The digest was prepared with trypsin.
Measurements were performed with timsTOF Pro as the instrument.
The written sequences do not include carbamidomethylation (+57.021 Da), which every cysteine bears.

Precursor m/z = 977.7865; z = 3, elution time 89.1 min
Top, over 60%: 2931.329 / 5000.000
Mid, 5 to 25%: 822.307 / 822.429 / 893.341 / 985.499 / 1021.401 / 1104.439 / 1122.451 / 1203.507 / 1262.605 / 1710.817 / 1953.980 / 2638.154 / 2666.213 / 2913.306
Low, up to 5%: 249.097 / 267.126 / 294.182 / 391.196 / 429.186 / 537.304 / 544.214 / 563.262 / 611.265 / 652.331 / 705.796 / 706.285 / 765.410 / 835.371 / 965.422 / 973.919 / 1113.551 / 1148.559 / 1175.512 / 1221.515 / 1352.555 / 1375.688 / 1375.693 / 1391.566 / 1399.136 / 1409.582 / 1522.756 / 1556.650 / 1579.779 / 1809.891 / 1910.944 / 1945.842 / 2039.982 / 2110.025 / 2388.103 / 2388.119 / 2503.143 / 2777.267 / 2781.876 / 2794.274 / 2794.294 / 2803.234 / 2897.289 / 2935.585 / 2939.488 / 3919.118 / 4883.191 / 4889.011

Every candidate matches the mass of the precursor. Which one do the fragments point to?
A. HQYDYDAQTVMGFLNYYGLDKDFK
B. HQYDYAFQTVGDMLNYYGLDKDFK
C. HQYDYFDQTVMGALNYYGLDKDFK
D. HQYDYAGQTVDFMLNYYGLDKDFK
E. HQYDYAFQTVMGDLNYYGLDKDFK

The peptide is HQYDYDAQTVMGFLNYYGLDKDFK (A).

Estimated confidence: 99%
Matched peaks:
249.097  b2-NH3
294.182  y2
391.196  y3-H2O
429.186  b3
537.304  y4
544.214  b4
611.265  b10++
652.331  y5
765.410  y6
822.307  b6
822.429  y7
835.371  b14++
893.341  b7
973.919  b16++
985.499  y8
1021.401  b8
1104.439  b9-H2O
1122.451  b9
1148.559  y9
1203.507  b10-H2O
1221.515  b10
1262.605  y10
1352.555  b11
1375.688  y11
1391.566  b12-H2O
1409.582  b12
1522.756  y12
1556.650  b13
1579.779  y13
1710.817  y14
1809.891  y15
1910.944  y16
2110.025  y18
2388.119  y20
2503.143  y21
2638.154  b22
2666.213  y22
2777.267  y23-NH3
2794.274  y23
2931.329  precursor